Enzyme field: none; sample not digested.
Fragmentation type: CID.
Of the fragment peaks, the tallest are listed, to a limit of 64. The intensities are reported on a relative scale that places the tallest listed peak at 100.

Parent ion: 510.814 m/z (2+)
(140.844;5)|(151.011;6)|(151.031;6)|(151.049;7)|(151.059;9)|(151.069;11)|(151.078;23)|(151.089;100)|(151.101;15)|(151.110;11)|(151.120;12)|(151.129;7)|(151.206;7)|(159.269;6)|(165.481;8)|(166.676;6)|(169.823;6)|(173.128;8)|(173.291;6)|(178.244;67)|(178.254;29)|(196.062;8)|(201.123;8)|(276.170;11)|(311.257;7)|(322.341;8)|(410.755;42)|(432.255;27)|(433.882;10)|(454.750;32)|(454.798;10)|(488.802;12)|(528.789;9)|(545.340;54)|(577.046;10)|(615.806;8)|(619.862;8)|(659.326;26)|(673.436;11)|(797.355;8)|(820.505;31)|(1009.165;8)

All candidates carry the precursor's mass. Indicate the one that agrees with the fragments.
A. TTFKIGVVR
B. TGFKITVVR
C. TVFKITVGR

Option C: TVFKITVGR. How many b and y ions does each candidate match? 0 for A, 0 for B and 6 for C.

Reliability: confident
Peak annotations: a2 at 173.128; b2 at 201.123; y7++ at 410.755; y4 at 432.255; y5 at 545.340; y6 at 673.436; y7 at 820.505